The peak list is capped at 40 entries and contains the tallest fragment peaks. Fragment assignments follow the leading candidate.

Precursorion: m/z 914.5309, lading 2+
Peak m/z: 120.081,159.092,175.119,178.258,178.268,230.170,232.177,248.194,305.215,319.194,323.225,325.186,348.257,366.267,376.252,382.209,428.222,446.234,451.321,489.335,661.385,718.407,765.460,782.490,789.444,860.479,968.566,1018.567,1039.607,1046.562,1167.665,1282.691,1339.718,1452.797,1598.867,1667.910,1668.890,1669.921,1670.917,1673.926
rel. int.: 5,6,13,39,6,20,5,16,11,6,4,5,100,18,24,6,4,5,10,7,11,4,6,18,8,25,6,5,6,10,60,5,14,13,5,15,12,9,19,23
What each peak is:
159.092,immonium W
175.119,y_1
305.215,intact tag
325.186,int(PVQ)
348.257,a_1
376.252,b_1
382.209,int(PVQG)
489.335,b_2
661.385,b_4
718.407,b_5
765.460,y_7-NH3
782.490,y_7
789.444,b_6
860.479,b_7
968.566,y_8
1018.567,a_8
1039.607,y_9
1046.562,b_8
1167.665,y_11
1282.691,y_12
1339.718,y_13
1452.797,y_14
Ranking:
1) [TMTpro]-ALGDGAAWPVQGLIR (90%)
Modifications: a TMTpro tag on the N-terminus
Chemical formula: C77[13C]7H135N21[15N]2O22
Precursor mass error: +7.9 ppm
Explained intensity: 62%
Bonds covered: 9 of 14
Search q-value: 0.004
Protein: NADH dehydrogenase [ubiquinone] flavoprotein 1, mitochondrial (Ndufv1, Q91YT0)
Location: 426-440
Taxon: Mus musculus
Precursor neutral mass: 1827.047 Da
Cleavage: one end was not made by the enzyme
Residues the ladder does not order: P9-I14

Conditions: Origin (species): Mus musculus. Sample details: material: heart. The peptides result from digestion with trypsin. How were the spectra acquired? On Orbitrap Fusion Lumos, using HCD.